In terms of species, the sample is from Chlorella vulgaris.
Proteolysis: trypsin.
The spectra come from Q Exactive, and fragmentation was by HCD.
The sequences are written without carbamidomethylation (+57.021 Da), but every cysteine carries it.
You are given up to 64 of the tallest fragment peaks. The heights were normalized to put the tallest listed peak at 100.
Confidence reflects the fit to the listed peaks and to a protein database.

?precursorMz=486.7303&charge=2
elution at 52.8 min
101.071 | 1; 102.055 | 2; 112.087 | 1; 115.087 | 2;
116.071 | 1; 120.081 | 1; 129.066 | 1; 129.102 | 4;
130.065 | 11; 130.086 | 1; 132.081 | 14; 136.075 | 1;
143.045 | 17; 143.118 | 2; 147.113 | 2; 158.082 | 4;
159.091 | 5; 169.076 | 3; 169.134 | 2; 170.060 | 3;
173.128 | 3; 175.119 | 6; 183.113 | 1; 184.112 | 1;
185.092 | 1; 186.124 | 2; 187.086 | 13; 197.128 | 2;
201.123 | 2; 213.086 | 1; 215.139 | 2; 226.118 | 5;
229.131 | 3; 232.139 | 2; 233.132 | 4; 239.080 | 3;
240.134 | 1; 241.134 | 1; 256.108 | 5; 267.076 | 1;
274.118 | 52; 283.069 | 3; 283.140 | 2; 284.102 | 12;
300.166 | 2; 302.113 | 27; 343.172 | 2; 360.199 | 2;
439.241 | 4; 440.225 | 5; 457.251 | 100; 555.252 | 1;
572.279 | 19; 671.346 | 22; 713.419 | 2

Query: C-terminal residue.
Arginine, R.

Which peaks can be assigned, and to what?
ion	m/z
y4	457.251
a2	274.118
b2	302.113
y6	671.346
y5	572.279
b2-18	284.102
y1	175.119
Imm-W	159.091
PQ internal	226.118
y4-17	440.225
y4-18	439.241
y4^2+	229.131
y2	232.139
y3	360.199
y3-17	343.172
PQG internal	283.140
y5-17	555.252
DP internal	213.086
DP-28 internal	185.092
Imm-Q	101.071
Imm-R-17	112.087

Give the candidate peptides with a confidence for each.
DWVDPQGR, probability 99%

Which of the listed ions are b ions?
b2.

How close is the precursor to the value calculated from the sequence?
The calculated m/z equals 486.7303; accordingly, the error equals 0.0 ppm.

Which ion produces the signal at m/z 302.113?
The peak at m/z 302.113 comes from b2, that is, the first 2 residues (DW), charge 1+.